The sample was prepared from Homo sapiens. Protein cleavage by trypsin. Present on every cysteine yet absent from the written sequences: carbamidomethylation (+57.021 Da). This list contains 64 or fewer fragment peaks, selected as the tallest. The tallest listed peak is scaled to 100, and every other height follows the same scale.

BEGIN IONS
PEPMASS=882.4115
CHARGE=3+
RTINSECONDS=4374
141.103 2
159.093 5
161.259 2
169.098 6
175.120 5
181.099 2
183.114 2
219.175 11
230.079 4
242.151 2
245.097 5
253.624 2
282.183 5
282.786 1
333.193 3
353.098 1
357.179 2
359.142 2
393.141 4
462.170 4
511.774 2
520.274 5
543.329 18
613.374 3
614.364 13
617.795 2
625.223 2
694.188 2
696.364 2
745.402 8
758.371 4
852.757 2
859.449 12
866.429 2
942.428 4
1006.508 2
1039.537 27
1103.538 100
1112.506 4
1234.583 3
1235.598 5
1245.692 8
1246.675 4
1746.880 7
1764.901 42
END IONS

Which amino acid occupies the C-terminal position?
Arginine [R].

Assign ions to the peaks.
| m/z | ion |
|---|---|
| 175.120 | y1 |
| 333.193 | y3 |
| 543.329 | y5 |
| 614.364 | y6 |
| 745.402 | y7 |
| 859.449 | y8 |
| 1103.538 | y10 |
| 1234.583 | y11 |
| 617.795 | y11++ |
| 758.371 | y14++ |
| 230.079 | b2 |
| 393.141 | b3 |
| 1039.537 | y10-CH4SO |
| 462.170 | b4-H2O |
| 625.223 | b5-H2O |
| 141.103 | int(PA-CO) |
| 169.098 | int(PA) |
| 245.097 | int(PM[Oxidation]) |
| 282.183 | int(PAL) |
| 357.179 | int(STPA) |
| 359.142 | int(PM[Oxidation]N) |
| 159.093 | immonium W |

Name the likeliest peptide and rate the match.
NDYSYWLSTPALMPM[Oxidation]NMAPITGR, probability 98%

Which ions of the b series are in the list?
b2 and b3.

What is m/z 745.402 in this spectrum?
Peak m/z 745.402 -> y7: the last 7 residues (MAPITGR), charge 1+.

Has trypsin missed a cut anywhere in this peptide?
Missed cleavages: none.